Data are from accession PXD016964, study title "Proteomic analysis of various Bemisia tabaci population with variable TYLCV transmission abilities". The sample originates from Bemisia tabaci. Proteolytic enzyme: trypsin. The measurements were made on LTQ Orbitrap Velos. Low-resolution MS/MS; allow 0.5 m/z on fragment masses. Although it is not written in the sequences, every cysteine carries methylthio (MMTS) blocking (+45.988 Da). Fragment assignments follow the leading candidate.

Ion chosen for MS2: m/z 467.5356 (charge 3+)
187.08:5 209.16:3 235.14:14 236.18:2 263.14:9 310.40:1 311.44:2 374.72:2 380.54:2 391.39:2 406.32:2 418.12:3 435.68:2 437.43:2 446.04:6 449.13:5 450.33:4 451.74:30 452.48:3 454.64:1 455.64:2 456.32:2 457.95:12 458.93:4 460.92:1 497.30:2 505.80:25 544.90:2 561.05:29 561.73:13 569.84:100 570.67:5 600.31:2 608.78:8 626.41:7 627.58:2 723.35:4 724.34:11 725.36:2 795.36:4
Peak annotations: 505.80 [y_8^2], 569.84 [y_9^2], 626.41 [y_10^2], 418.12 [y_10^3], 263.14 [b_2], 235.14 [a_2]
Candidate peptides: {"CLQNNNYDKDK": "99%"}
Modifications: only the fixed ones; Formula: C56H89N17O21S2; Theoretical neutral mass: 1399.5860 Da; Precursor mass error: -0.8 ppm; Bond coverage: 3 of 10; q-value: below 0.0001; Protein: Coiled-coil-helix-coiled-coil-helix domain-containing protein 7 (BEMITA_LOCUS9361, A0A9P0F3N9); Order not fixed by the main ion series: N4-K11